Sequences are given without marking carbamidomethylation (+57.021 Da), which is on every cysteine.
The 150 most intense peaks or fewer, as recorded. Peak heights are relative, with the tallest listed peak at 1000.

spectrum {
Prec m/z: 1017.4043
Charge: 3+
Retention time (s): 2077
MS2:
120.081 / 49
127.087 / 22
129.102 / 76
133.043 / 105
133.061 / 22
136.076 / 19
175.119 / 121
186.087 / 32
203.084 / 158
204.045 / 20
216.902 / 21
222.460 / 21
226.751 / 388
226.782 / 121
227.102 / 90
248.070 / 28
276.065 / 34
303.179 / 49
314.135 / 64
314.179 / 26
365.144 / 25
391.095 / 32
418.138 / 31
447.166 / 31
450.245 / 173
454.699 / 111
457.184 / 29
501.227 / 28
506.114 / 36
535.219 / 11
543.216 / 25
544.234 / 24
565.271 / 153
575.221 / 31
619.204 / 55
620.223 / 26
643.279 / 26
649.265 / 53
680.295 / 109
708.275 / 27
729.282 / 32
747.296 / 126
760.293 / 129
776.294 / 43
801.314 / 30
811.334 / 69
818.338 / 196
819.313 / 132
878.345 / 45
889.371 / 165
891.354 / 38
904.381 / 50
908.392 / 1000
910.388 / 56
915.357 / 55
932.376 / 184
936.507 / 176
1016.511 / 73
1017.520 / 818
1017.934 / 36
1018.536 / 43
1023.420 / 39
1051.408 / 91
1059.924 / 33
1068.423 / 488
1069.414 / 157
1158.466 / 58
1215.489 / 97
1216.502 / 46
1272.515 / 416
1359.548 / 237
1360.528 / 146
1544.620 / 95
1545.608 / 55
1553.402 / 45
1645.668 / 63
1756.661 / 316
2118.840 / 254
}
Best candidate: (carb)-AAKDDCDLPESCTGQSGFCPMDDFQR
Probability correct: 85%
Close rivals: none
Modifications: carbamylation on the N-terminus | Theoretical neutral mass: 3049.1947 Da | Mass error: -1.2 ppm | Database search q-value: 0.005 | Source protein: Snake venom metalloproteinase (A0A1L8D646) | Position in protein: 464-489
What each peak is:
120.08,Imm-F
133.04,Imm-C(cam)
175.12,y1
186.09,b2
227.10,PE internal
248.07,SC internal
276.07,DC internal
303.18,y2
314.14,PES internal
314.18,b3
447.17,CTGQ internal
450.25,y3
454.70,y7++
506.11,DDCD internal
544.23,b5
565.27,y4
680.30,y5
811.33,y6
904.38,a8
908.39,y7
915.36,b8-NH3
932.38,b8
1059.92,y18++
1068.42,y8
1158.47,b10
1215.49,y9
1216.50,y9 M+1
1272.52,y10
1359.55,y11
1544.62,y13
1645.67,y14
2118.84,y18

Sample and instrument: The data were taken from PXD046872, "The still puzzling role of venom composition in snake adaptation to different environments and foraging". Experimental condition: material: venom (pooled per species); extract: in-solution tryptic digest (FASP); setting: wild-caught, Amazon rainforest. Protein digestion was performed with trypsin. The peptides were measured on Orbitrap Exploris 480.